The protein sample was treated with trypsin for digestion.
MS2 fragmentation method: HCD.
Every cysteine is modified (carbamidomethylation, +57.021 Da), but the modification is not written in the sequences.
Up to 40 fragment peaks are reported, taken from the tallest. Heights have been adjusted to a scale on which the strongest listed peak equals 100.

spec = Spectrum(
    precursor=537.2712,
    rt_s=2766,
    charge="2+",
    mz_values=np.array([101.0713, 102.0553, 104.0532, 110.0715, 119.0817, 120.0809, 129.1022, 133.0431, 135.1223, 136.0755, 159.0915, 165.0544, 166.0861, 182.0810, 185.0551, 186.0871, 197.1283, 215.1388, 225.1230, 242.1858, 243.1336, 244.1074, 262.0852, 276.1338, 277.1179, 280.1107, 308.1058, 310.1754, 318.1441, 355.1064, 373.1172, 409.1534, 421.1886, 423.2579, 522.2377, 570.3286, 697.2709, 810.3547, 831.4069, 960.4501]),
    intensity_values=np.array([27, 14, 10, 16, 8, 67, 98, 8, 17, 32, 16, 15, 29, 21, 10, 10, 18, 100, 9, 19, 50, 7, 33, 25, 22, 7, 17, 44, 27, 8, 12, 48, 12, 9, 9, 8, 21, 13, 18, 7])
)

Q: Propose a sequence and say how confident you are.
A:
- LETCFLKY	confident

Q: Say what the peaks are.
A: {"102.0553": "E immonium", "120.0809": "F immonium", "133.0431": "C(cam) immonium", "136.0755": "Y immonium", "182.0810": "y(1)", "215.1388": "a(2)", "225.1230": "b(2)-H2O", "243.1336": "b(2)", "310.1754": "y(2)", "409.1534": "internal TCF", "421.1886": "internal CFL", "423.2579": "y(3)", "522.2377": "internal TCFL", "570.3286": "y(4)", "831.4069": "y(6)", "960.4501": "y(7)"}

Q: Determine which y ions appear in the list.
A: y1, y2, y3, y4, y6 and y7.